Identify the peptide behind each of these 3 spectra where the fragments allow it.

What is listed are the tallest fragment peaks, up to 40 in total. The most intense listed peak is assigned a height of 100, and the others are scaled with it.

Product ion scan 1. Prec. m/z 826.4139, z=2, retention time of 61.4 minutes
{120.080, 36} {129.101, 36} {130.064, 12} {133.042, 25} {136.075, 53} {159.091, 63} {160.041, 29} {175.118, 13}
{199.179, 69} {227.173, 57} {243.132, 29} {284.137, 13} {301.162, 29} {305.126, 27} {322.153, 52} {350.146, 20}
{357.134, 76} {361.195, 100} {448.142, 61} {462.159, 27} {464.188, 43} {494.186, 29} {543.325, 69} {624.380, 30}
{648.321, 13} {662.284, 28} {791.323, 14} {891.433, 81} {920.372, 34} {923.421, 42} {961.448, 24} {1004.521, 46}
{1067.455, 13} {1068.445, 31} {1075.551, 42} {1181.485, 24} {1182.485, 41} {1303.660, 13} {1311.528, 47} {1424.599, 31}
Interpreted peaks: {"543.325": "y4", "891.433": "y8", "1004.521": "y9 +I", "1075.551": "y10 +A", "350.146": "b2 +WY", "464.188": "b3 +N", "648.321": "b5 +LA", "129.101": "y1-H2O", "322.153": "a2", "136.075": "imm(Y)", "159.091": "imm(W)"}
Candidates:
* WYNLAIGSTCPWLK, probability 85%

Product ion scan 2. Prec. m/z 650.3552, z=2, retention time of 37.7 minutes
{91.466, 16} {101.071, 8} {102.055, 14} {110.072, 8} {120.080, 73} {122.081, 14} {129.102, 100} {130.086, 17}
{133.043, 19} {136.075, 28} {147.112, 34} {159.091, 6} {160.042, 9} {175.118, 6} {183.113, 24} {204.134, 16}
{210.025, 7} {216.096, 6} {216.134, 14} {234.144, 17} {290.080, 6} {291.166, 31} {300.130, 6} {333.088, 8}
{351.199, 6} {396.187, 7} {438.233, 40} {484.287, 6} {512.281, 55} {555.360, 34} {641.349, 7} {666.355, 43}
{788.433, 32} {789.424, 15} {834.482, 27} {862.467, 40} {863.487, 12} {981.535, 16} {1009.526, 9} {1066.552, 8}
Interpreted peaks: {"147.112": "y1 +K", "234.144": "y2 +S", "291.166": "y3 +G", "438.233": "y4 +F", "788.433": "y8", "300.130": "b2 +[Formyl]-DR", "512.281": "b4 +LV", "666.355": "b6 +PG", "862.467": "b8 +PV", "129.102": "y1-H2O", "130.086": "y1-NH3", "216.134": "y2-H2O", "396.187": "b3-NH3", "484.287": "a4", "834.482": "a8", "641.349": "precursor-H2O++", "351.199": "internal-VPGP", "120.080": "imm(F)"}
Candidates:
* [Formyl]-DRLVPGPVFGSK, probability 80%

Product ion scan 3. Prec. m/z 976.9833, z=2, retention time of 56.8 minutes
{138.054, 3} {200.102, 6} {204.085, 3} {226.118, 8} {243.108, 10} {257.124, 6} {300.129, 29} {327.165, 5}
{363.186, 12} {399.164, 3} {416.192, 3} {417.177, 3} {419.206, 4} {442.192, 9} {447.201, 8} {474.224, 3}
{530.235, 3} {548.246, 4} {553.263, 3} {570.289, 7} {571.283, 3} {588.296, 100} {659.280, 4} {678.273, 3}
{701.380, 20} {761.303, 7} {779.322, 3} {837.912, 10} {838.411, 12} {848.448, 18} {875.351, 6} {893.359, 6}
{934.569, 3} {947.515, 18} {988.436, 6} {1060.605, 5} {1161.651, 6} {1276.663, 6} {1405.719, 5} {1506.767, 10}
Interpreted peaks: {"363.186": "y3 +TDK", "588.296": "y5 +PQ", "701.380": "y6 +L", "848.448": "y7 +F", "947.515": "y8 +V", "1060.605": "y9 +I", "1161.651": "y10 +T", "1276.663": "y11 +D", "1405.719": "y12 +E", "1506.767": "y13 +T", "243.108": "b2 +[Carbamyl]-AQ", "300.129": "b3 +G", "447.201": "b4 +F", "548.246": "b5 +T", "893.359": "b8 +EDT", "570.289": "y5-H2O", "530.235": "b5-H2O", "659.280": "b6-H2O", "875.351": "b8-H2O", "988.436": "b9-H2O", "226.118": "internal-PQ", "327.165": "internal-PQT", "442.192": "internal-PQTD"}
Candidates:
* [Carbamyl]-AQGFTEDTIVFLPQTDK, probability 85%

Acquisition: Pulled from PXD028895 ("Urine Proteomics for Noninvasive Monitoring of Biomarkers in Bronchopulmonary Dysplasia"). Species sampled: Homo sapiens. The sample: material: urine; time: within 72 hours of birth; extract: MStern Blotting tryptic digest. The digest was prepared with trypsin. Peptides were fragmented with HCD and the spectra were recorded on Q Exactive.